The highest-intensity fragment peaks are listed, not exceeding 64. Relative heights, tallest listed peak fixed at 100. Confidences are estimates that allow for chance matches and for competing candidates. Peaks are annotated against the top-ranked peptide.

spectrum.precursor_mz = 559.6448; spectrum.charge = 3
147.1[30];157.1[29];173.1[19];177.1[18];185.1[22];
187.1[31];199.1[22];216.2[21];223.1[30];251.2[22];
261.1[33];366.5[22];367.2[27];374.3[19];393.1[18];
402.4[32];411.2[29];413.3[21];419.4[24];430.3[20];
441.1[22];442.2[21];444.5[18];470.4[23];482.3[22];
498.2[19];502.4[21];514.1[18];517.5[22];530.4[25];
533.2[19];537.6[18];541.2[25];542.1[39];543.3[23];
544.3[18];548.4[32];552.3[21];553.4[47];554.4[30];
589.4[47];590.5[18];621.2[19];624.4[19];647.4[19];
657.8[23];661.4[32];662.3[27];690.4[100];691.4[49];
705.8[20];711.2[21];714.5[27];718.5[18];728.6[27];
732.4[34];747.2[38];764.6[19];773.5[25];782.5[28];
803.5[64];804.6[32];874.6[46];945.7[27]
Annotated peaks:
147.1  y1
261.1  y2
374.3  y3
502.4  y4
589.4  y5
690.4  y6
945.7  y9
251.2  b2
548.4  b5
661.4  b6
732.4  b7
402.4  b8^2+
530.4  b5-H2O
223.1  a2
803.5  y7 or b8
874.6  y8 or b9
590.5  y5 M+1
691.4  y6 M+1
Proposed peptide: YSPTVIAAAITSQINK (confidence 0.99)
Molecular formula: C75H125N19O24 | Error: -1.1 ppm | Share of listed intensity explained: 38% | Backbone bonds with an ion: 11 of 15 | Protein match: mRNA interferase (Ccel_2924, B8I8B8) | Protein positions: 38-53 | Observed mass: 1675.913 Da

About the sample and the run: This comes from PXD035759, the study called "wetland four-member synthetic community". Proteolytic enzyme: trypsin. The instrument was LTQ Orbitrap Elite, and the fragmentation method was HCD. MS2 resolution: low (0.5 m/z tolerance).